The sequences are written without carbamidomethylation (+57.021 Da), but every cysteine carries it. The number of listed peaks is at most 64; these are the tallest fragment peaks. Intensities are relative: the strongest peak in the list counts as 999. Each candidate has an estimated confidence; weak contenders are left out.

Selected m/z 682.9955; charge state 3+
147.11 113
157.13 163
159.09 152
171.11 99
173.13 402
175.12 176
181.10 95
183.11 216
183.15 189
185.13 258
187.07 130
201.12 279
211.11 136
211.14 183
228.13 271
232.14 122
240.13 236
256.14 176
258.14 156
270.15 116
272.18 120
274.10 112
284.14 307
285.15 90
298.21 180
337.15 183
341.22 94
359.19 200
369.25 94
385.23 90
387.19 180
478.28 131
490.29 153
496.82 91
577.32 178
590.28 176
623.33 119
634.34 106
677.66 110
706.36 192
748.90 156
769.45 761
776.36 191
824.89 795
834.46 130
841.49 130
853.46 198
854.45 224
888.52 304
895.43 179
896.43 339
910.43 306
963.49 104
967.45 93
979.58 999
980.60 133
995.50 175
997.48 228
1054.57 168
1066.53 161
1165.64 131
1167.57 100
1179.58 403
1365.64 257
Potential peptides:
#1 LNGNPWWSEEKESIMAR (prob. 99%)
Molecular formula: C90H135N25O28S
Error: +0.9 ppm
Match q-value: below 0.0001
Protein: Uncharacterized protein (NEMVEDRAFT_v1g162633, A7RTU8)
Location: 53-69
Organism: Nematostella vectensis
Observed mass: 2045.965 Da
Order not fixed by the main ion series: S8-E9, S13-A16
Fragment annotation: 824.89 [y13++]; 1179.58 [y10]; 910.43 [y15++]; 228.13 [b2]; 1365.64 [y11]; 706.36 [y6]; 776.36 [y12++]; 387.19 [int. EEK]; 577.32 [y5]; 175.12 [y1]; 590.28 [y10++]; 159.09 [Imm-W]; 211.11 [b2-NH3]; 834.46 [y7]; 963.49 [y8]; 967.45 [y16++]; 285.15 [b3]

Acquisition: Source organism: Nematostella vectensis. Digested with trypsin. For these measurements the instrument was Q Exactive and fragmentation was done by HCD.